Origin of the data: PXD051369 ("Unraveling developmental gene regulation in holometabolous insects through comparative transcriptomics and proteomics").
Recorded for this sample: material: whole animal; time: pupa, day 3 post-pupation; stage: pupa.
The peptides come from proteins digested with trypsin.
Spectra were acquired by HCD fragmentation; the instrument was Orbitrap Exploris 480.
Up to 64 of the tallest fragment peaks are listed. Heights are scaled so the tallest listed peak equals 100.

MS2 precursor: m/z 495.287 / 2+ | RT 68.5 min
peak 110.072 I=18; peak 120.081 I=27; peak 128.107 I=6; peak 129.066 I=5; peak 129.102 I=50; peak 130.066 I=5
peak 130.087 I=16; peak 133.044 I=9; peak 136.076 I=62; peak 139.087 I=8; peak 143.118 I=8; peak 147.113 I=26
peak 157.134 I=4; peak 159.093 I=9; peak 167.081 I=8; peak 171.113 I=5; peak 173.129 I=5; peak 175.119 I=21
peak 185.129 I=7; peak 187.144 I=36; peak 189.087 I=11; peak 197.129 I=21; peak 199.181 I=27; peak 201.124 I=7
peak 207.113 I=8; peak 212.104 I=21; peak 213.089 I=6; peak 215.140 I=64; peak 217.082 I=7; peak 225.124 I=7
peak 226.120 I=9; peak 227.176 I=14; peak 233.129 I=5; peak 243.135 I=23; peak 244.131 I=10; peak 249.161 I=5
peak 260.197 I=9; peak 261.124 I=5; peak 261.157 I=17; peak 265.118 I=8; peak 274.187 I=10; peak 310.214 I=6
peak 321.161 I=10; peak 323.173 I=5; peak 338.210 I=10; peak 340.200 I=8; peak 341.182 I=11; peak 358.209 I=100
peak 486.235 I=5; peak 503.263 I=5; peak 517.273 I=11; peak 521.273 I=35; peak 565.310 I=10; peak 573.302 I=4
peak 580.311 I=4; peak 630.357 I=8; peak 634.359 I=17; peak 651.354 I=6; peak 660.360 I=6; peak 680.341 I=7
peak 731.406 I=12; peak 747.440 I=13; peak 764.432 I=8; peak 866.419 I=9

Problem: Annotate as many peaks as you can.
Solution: [(147.113, "y1"), (261.157, "y2"), (358.209, "y3"), (521.273, "y4"), (634.359, "y5"), (747.440, "y6"), (243.135, "b2"), (129.102, "y1-H2O"), (130.087, "y1-NH3"), (244.131, "y2-NH3"), (340.200, "y3-H2O"), (341.182, "y3-NH3"), (503.263, "y4-H2O"), (225.124, "b2-H2O"), (338.210, "b3-H2O"), (215.140, "a2"), (199.181, "int(LI-CO)"), (212.104, "int(PN)"), (227.176, "int(LI)"), (233.129, "int(YP-CO)"), (261.124, "int(YP)"), (136.076, "imm Y")]

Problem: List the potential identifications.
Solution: ELILYPNK
Est. probability: 99%

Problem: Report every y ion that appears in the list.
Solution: y1, y2, y3, y4, y5 and y6.

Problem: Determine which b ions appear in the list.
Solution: b2.

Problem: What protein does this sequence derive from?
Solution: Ubiquitin carboxyl-terminal hydrolase 7 (A0A8R2C6P0), residues 923 to 930 (shared; other genes: 4).